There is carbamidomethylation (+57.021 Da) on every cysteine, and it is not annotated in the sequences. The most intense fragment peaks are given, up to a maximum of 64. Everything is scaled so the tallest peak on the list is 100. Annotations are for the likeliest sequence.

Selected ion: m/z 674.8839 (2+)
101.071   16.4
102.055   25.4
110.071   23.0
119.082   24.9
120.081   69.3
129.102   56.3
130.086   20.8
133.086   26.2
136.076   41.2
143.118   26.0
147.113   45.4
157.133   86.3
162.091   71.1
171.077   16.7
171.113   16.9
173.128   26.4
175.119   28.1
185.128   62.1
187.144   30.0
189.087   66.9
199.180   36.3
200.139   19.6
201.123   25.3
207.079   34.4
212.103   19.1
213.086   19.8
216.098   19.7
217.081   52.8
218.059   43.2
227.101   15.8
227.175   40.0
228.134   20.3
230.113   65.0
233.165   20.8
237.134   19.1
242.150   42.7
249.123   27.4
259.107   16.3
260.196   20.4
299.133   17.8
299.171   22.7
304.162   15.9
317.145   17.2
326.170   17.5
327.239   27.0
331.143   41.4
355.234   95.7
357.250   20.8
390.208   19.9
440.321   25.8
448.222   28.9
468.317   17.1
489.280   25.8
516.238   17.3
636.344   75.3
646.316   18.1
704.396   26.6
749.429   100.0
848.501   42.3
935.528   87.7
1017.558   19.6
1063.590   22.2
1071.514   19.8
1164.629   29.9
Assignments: 101.071 (Q immonium) | 120.081 (F immonium) | 157.133 (a2) | 175.119 (y1) | 185.128 (b2) | 299.133 (int. TQS-H2O) | 317.145 (int. TQS) | 390.208 (y3) | 489.280 (y4) | 636.344 (y5) | 749.429 (y6) | 848.501 (y7) | 935.528 (y8) | 1063.590 (y9) | 1164.629 (y10)
Peptide: AITQSVIFVNTR [99%]
Mods: none
Elemental formula: C60H101N17O18
Calculated mass: 1347.7510 Da
Intensity explained: 32%
Bond coverage: 9 of 11

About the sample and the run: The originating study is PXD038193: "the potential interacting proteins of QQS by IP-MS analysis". The sample was prepared from Arabidopsis thaliana. enzyme=trypsin. The instrument in this experiment was LTQ; ions were fragmented by HCD.